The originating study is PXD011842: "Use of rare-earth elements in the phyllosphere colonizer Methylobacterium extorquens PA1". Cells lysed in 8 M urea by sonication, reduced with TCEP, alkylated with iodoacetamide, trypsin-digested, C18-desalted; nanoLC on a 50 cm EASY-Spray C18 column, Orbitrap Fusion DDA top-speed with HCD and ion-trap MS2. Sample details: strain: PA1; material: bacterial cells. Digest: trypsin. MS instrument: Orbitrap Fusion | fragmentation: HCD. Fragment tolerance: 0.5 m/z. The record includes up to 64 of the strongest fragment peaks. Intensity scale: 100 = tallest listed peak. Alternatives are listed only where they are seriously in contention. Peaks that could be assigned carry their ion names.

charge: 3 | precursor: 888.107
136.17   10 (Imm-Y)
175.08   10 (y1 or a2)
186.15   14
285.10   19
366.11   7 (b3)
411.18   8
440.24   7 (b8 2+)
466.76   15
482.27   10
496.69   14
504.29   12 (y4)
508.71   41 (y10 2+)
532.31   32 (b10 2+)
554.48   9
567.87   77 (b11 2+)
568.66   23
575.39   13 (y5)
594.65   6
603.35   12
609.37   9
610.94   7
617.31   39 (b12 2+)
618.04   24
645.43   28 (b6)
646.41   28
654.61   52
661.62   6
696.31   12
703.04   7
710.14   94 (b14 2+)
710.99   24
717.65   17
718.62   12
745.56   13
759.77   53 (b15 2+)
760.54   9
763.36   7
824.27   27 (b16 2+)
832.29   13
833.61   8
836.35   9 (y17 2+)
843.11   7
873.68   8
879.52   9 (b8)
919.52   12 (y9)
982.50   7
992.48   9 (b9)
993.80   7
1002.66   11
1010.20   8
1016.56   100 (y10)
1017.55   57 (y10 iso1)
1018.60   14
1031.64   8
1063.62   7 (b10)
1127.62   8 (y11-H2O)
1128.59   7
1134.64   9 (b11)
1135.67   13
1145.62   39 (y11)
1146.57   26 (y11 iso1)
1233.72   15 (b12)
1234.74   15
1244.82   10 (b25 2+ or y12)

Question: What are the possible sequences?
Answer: AMYAAHPHLAAVGQVEPSDAAATLDR, 99%

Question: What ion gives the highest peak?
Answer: What appears at m/z 1016.56 is y10, namely the last 10 residues (PSDAAATLDR), charge 1+.

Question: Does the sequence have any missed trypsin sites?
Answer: None were missed.

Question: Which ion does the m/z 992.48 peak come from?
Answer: What appears at m/z 992.48 is b9, namely the first 9 residues (AMYAAHPHL), charge 1+.